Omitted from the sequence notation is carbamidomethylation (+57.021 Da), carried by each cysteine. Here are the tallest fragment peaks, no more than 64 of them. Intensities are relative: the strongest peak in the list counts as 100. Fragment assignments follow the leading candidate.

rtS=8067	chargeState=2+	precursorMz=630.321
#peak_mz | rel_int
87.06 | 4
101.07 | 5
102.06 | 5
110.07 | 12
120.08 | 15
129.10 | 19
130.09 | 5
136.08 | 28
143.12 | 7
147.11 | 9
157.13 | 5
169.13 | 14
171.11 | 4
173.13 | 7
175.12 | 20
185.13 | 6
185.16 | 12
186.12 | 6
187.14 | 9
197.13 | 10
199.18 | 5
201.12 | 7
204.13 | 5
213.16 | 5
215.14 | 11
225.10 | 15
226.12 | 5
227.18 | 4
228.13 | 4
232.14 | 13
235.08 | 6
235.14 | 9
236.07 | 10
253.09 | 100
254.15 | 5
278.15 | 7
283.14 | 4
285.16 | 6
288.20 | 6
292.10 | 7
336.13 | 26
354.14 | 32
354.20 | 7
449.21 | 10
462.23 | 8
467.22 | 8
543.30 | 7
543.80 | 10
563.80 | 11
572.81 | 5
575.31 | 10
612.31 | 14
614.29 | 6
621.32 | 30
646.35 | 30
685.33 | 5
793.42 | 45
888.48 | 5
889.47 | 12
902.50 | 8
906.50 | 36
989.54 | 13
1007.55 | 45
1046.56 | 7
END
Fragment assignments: [(253.09, "b2"), (1007.55, "y9"), (793.42, "y7"), (906.50, "y8"), (354.14, "b3"), (621.32, "p-H2O++"), (646.35, "y6"), (336.13, "b3-H2O"), (175.12, "y1"), (225.10, "a2"), (120.08, "imm(F)"), (989.54, "y9-H2O"), (232.14, "y2"), (110.07, "imm(H)"), (889.47, "y8-NH3"), (563.80, "y10-H2O++"), (215.14, "int(TL)"), (197.13, "int(TL-H2O)"), (575.31, "y5"), (449.21, "b4-H2O"), (187.14, "int(TL-CO)"), (462.23, "y4"), (467.22, "b4"), (614.29, "b5"), (235.08, "b2-H2O"), (185.13, "int(AL)"), (102.06, "imm(E)"), (572.81, "y10++"), (888.48, "y8-H2O"), (685.33, "b6"), (157.13, "int(AL-CO)")]
Likeliest peptide: DHTLFALTEGR
P(correct): 99%
Modifications: none | Formula: C55H86N16O18 | Calculated mass: 1258.6306 Da | Share of listed intensity explained: 68% | Backbone bonds with an ion: 9 of 10

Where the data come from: Protease for the digest: trypsin. These are HCD spectra acquired on Q Exactive.